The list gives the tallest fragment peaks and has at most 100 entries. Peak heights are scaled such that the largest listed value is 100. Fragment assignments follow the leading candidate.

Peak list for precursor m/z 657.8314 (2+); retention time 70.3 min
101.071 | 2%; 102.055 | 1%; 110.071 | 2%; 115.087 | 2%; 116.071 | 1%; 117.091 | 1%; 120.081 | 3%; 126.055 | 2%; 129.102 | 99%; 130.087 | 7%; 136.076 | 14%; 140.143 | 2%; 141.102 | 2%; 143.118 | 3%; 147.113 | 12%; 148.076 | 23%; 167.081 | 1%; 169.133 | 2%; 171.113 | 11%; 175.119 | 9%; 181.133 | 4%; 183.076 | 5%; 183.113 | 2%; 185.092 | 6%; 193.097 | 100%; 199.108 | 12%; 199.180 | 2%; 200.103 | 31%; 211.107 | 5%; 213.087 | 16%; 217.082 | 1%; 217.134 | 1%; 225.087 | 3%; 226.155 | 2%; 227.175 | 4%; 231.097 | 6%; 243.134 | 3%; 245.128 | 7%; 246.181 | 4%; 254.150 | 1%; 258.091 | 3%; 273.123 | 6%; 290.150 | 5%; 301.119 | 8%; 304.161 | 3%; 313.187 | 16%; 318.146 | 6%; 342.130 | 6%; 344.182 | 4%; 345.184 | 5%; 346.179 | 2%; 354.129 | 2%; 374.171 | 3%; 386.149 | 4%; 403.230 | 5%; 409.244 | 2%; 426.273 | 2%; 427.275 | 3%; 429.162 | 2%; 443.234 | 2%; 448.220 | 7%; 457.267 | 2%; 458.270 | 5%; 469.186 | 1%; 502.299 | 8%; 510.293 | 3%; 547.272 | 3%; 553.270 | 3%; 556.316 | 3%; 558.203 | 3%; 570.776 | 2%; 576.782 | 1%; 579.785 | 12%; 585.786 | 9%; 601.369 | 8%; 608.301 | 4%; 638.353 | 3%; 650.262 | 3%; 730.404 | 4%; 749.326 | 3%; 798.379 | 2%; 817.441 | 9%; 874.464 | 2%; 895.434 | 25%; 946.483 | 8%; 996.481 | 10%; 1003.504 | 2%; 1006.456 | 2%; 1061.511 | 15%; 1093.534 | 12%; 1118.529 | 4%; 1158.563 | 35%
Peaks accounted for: 175.119 = y1 +R; 304.161 = y2 +E; 403.230 = y3 +V; 502.299 = y4 +V; 601.369 = y5 +V; 730.404 = y6 +E; 817.441 = y7 +S; 946.483 = y8 +E; 1061.511 = y9 +D; 1158.563 = y10 +P; 579.785 = y10++; 254.150 = b2 +[Carbamidomethyl]-VP; 570.776 = y10-H2O++; 129.102 = a1; 226.155 = a2; 342.130 = int PDE; 429.162 = int PDES; 558.203 = int PDESE; 102.055 = Imm-E
Proposed peptide: [Carbamidomethyl]-VPDESEVVVER (good)
Chemical formula: C55H91N15O22
Mass error: +1.5 ppm

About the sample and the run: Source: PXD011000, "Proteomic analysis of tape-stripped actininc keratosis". The material is from Homo sapiens. Peptides were generated by digestion with trypsin. Acquisition details: instrument Q Exactive, fragmentation HCD.